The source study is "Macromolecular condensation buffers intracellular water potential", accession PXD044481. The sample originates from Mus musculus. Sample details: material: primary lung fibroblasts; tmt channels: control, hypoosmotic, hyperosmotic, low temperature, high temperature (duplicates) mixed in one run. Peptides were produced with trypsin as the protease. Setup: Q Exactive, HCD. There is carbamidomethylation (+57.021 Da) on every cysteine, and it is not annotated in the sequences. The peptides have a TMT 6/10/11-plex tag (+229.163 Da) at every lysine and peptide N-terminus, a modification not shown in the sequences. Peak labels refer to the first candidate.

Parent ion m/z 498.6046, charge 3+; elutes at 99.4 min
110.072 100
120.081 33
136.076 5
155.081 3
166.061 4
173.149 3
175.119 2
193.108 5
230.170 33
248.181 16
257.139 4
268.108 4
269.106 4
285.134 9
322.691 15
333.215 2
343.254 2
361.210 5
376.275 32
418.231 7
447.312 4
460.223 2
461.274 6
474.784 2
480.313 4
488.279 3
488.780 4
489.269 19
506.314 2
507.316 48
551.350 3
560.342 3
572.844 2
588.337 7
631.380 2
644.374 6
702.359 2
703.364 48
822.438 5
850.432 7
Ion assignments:
y1 +K: 376.275
y2 +M: 507.316
y3 +H: 644.374
y3^2: 322.691
b1 +M: 361.210
b2 +G: 418.231
b3 +A: 489.269
b4 +V: 588.337
b5 +D: 703.364
b6 +F: 850.432
a1: 333.215
a3: 461.274
a4: 560.342
a6: 822.438
internal FH-CO: 257.139
internal HM: 269.106
internal FH: 285.134
Imm-H: 110.072
Imm-F: 120.081
whole tag: 230.170
Best match: MGAVDFHMK 0.99
Modified residues: only the fixed ones; Elemental formula: C61[13C]8H110N14[15N]2O16S2; Theoretical neutral mass: 1492.7936 Da; Mass error: -1.1 ppm; Share of listed intensity explained: 84%; Cleavages seen: 8 of 8; Protein: Nucleolar protein 8 (Nol8, Q3UHX0); Protein positions: 120-128; Protein's organism: Mus musculus; Observed mass: 1492.792 Da; Residues the ladder does not order: none